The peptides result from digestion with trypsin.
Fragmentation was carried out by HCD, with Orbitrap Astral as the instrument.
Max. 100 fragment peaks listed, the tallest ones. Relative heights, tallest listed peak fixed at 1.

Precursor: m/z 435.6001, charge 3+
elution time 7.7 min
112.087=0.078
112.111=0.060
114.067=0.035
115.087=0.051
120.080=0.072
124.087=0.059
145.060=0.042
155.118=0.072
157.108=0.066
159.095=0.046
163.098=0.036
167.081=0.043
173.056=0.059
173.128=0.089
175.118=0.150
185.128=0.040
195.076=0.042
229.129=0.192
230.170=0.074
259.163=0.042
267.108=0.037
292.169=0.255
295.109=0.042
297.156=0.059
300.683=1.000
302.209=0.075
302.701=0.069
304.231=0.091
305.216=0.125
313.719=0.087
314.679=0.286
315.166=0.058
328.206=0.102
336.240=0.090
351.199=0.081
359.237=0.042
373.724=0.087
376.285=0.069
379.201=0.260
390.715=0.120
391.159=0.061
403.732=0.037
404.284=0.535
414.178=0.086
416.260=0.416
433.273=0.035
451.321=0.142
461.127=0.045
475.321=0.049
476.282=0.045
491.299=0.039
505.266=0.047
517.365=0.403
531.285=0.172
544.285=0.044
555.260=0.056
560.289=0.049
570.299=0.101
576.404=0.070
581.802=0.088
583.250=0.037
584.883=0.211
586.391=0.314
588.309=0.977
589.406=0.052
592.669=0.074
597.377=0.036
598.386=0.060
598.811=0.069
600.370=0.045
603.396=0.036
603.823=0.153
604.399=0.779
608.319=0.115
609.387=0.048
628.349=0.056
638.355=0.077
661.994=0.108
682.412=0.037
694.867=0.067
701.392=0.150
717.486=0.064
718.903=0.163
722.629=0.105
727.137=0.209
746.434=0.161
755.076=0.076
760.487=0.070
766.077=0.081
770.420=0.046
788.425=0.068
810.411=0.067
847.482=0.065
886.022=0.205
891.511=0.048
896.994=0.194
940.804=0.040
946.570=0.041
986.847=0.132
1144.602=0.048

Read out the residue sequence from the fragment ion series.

Precursor: m/z 435.6001; charge: 3+; neutral mass: 1303.778 Da.

y ladder, starting at 19.018 for water plus a proton, read from the C-terminus:
y1 175.118: +156.100 = R
y3 359.237: +184.119 = a gap that may be A + L/I (this step gives no order)
y4 416.260: +57.023 = G
y5 531.285: +115.025 = D
y6 588.309: +57.024 = G
y7 701.392: +113.083 = L/I
y8 788.425: +87.033 = S
From the end of the y ladder to the whole peptide (MH+): 516.36 = a gap that may be L/I + V, after taking off the terminal +304.21 (this step gives no order)

b ladder, starting at 1.007 for a proton, read from the N-terminus:
b1 404.284: +403.277 = V with the terminal +304.21
b2 517.365: +113.081 = L/I
b3 604.399: +87.034 = S
b4 717.486: +113.087 = L/I

Putting the steps together: [+304.2071]-VLSLGDG[184.119 Da]R. This is not a full sequence. L = Leu or Ile.

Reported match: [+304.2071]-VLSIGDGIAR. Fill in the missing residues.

184.119: IA, 184.121 by calculation
Total: 1303.778 Da calculated, 1303.778 Da from the precursor.

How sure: almost certain
Annotated peaks: 175.118 = y1, 359.237 = y3, 416.260 = y4, 531.285 = y5, 588.309 = y6, 701.392 = y7, 351.199 = y7²⁺, 788.425 = y8, 404.284 = b1, 517.365 = b2, 604.399 = b3, 717.486 = b4, 157.108 = y1-H2O, 229.129 = y2-NH3, 570.299 = y6-H2O, 770.420 = y8-H2O, 586.391 = b3-H2O, 376.285 = a1, 576.404 = a3, 112.087 = R-NH3 immonium, 305.216 = tag ion